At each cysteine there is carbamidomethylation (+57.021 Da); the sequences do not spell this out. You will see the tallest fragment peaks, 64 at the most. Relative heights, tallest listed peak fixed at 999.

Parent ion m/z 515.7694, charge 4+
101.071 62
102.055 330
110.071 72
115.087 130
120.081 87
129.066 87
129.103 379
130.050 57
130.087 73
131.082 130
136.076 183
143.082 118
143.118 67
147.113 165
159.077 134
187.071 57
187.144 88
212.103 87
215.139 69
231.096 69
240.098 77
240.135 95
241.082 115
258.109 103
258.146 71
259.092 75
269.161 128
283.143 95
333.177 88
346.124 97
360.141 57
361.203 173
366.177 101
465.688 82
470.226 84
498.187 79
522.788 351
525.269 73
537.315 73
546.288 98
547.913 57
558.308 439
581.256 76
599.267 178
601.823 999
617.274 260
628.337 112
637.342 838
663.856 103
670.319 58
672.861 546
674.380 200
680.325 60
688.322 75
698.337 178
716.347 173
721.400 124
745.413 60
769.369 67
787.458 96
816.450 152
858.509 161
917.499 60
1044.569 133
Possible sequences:
1. EKTEEVAASAGEALKNVGEK, 99%
Modified residues: none | Chemical formula: C86H146N24O34 | Matched intensity: 75% | Bonds covered: 12 of 19 | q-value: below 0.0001 | Stretches of unproven order: E1-K2, T3-E5, G11-E12, A13-L14, N16-V17, G18-E19
Annotated peaks:
m/z 601.82: y12^2
m/z 637.34: y13^2
m/z 672.86: y14^2
m/z 558.31: y11^2
m/z 129.10: y1-H2O
m/z 522.79: y10^2
m/z 102.06: a1
m/z 617.27: b5
m/z 674.38: y6
m/z 698.34: b6-H2O
m/z 599.27: b5-H2O
m/z 716.35: b6
m/z 147.11: y1
m/z 858.51: y8
m/z 159.08: int(AS)
m/z 1044.57: y10
m/z 115.09: int(AA-CO)
m/z 131.08: int(AS-CO)
m/z 143.08: int(AA)
m/z 241.08: int(EE-H2O)
m/z 628.34: y13-H2O^2
m/z 663.86: y14-H2O^2
m/z 258.11: int(AGE)
m/z 546.29: y5
m/z 240.14: b2-H2O
m/z 333.18: y3
m/z 129.07: int(AG)
m/z 470.23: b4-H2O
m/z 240.10: int(AGE-H2O)
m/z 259.09: int(EE)
m/z 130.09: y1-NH3
m/z 258.15: b2
m/z 231.10: int(TE)
m/z 769.37: b7-H2O
m/z 101.07: int(AG-CO)
m/z 187.07: int(GE)
m/z 360.14: int(TEE)

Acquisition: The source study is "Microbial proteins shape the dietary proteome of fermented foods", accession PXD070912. Sample details: material: tempeh; extract: SDS lysate, S-Trap tryptic peptides. Proteins were cut into peptides with trypsin. Acquired on Orbitrap Exploris 480 with HCD.